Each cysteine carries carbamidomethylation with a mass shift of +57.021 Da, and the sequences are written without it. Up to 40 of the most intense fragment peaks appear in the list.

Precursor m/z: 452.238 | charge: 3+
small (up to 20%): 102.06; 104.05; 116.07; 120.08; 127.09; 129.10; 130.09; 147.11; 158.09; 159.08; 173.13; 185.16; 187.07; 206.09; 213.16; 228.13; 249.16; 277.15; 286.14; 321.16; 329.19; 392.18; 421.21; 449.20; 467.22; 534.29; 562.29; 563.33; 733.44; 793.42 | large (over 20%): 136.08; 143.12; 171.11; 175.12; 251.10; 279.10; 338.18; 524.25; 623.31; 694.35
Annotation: 175.12 = y(1) +R, 338.18 = y(2) +Y, 467.22 = y(3) +E, 524.25 = y(4) +G, 623.31 = y(5) +V, 694.35 = y(6) +A, 793.42 = y(7) +V, 171.11 = b(2) +GI, 286.14 = b(3) +D, 449.20 = b(4) +Y, 562.29 = b(5) +I, 158.09 = y(1)-17, 321.16 = y(2)-17, 143.12 = a(2), 421.21 = a(4), 534.29 = a(5), 159.08 = internal GE-28, 185.16 = internal IV-28, 187.07 = internal GE, 213.16 = internal IV, 228.13 = internal AVG, 249.16 = internal YI-28, 251.10 = internal DY-28, 277.15 = internal YI, 279.10 = internal DY, 392.18 = internal IDY, 102.06 = immonium E, 136.08 = immonium Y
Rank 1: GIDYIVAVGEYR [0.99]
Modifications: none
Elemental formula: C62H95N15O19
Calculated mass: 1353.6929 Da
Matched intensity: 87%
Cleavages seen: 10 of 11
Source protein: UDP-N-acetylmuramoyl-tripeptide--D-alanyl-D-alanine ligase (murF, A3DE30)
Residues: 387-398
Observed mass: 1353.692 Da

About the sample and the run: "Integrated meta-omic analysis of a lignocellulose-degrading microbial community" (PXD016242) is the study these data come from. Conditions of this sample: organism: SEM1b microbial consortium (Ruminiclostridium thermocellum, Coprothermobacter proteolyticus, Methanothermobacter thermautotrophicus and others); material: cells from culture; medium: spruce cellulose medium; time: 18 h. Proteins were cut into peptides with trypsin. MS/MS on Q Exactive, fragmentation by HCD.